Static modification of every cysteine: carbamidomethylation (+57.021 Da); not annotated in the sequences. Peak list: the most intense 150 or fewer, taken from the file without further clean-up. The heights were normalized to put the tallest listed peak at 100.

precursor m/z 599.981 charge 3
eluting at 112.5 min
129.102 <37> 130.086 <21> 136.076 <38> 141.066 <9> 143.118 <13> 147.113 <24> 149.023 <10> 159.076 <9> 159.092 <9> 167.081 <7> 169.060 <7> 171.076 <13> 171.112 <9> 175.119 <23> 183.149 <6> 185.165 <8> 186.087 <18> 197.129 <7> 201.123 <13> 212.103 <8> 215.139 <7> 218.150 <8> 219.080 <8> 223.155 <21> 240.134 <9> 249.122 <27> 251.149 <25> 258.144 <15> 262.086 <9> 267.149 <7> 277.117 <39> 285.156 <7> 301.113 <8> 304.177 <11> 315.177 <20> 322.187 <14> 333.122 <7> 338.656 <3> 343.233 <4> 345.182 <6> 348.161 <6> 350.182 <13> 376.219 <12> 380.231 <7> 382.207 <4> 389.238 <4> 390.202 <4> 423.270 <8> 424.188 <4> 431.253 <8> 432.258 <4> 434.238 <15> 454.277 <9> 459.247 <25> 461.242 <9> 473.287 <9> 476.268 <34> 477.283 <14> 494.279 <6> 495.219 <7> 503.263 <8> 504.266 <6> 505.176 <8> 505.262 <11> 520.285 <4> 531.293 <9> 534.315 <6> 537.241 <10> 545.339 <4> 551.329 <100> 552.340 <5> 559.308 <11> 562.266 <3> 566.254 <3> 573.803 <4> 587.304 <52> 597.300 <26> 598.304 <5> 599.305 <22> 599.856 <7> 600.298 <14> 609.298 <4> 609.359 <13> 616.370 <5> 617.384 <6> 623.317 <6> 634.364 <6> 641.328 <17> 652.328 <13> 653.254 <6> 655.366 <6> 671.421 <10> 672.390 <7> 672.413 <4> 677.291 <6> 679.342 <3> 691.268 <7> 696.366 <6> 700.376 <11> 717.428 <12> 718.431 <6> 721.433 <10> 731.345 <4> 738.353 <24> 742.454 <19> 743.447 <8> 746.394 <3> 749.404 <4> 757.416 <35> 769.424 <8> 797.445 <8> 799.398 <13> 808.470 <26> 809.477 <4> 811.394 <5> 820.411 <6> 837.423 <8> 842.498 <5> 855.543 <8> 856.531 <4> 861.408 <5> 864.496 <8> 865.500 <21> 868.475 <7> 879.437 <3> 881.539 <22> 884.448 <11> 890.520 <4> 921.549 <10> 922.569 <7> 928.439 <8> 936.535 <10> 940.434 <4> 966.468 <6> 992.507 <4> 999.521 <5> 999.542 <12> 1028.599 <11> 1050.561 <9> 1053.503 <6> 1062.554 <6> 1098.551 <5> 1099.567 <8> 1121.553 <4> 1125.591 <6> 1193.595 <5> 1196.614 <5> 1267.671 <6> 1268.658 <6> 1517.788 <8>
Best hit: HLAHQLGLEFFEASAK (0.99)
PTMs: none | Theoretical neutral mass: 1796.9210 Da | Intensity explained: 24% | Bond coverage: 13 of 15 | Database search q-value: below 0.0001 | Taxon: Schistosoma mansoni | Neutral mass: 1796.921 Da | Order taken from the database: H1-L2, A13-S14
What each peak is:
147.113  y1
218.150  y2
376.219  y4
505.262  y5
652.328  y6
799.398  y7
928.439  y8
1098.551  y10
251.149  b2
322.187  b3
459.247  b4
587.304  b5
757.416  b7
999.542  b9
573.803  b10²⁺
129.102  y1-H2O
130.086  y1-NH3
201.123  y2-NH3
304.177  b3-H2O
223.155  a2
431.253  a4
559.308  a5
390.202  internal LEF
424.188  internal EFF
432.258  a4 iso1
Looks chimeric with: KLLQMAGIEDVYTSAR, charge 3, m/z 598.99; its peaks: y1 175.119, y4 434.238, y5 597.300, y6 696.366, y7 811.394, y8 940.434

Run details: Source organism: Schistosoma mansoni. Sample conditions: material: male posterior third (back end); time: adult, 45 days after mouse infection; sex: male. Proteins were subjected to digestion with trypsin.